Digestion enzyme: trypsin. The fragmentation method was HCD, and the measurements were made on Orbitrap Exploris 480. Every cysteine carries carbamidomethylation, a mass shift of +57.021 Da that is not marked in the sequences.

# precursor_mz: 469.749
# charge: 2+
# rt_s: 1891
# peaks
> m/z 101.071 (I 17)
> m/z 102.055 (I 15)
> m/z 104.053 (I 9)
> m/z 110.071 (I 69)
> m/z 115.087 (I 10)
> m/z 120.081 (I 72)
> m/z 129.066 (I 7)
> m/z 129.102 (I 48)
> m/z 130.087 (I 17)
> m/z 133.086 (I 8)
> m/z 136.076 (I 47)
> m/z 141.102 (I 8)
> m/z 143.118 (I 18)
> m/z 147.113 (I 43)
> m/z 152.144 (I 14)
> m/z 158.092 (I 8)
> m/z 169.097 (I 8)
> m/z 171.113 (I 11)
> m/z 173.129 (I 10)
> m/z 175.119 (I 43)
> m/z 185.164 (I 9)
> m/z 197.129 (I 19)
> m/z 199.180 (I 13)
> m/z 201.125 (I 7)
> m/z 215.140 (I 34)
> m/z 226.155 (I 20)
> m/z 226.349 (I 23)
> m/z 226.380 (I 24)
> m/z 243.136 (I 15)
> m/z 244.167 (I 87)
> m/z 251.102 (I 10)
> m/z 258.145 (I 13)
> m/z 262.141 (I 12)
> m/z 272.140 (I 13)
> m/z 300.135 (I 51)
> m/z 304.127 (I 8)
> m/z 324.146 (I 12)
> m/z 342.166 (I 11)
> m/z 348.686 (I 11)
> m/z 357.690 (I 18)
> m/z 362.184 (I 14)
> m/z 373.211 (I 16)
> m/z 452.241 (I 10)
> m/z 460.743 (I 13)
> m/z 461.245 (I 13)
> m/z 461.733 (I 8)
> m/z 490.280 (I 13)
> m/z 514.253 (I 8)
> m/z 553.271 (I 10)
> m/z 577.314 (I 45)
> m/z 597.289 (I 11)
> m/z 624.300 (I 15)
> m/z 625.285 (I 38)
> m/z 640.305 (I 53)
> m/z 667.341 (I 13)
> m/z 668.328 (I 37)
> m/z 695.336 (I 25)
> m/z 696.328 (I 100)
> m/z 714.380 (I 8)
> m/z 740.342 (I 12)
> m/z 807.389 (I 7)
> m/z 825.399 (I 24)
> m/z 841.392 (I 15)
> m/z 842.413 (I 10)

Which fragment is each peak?
101.07 is imm(Q), 104.05 is imm(M), 110.07 is imm(H), 158.09 is y1-NH3, 175.12 is y1, 197.13 is a2, 348.69 is y6-H2O^2+, 357.69 is y6^2+, 362.18 is b3, 460.74 is parent-H2O^2+, 461.25 is parent-H2O^2+ M+1, 490.28 is y4, 577.31 is y5, 714.38 is y6

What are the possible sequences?
[Gln->pyro-Glu]-QIHSMIAR [0.99]

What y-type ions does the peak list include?
y1, y4, y5 and y6.

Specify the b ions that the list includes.
b3.

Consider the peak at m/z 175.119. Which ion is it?
Identity of m/z 175.119: y1 - the last residue (R), charge 1+.

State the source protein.
Semaphorin-3C (SEMA3C, Q99985), residues 257 to 264.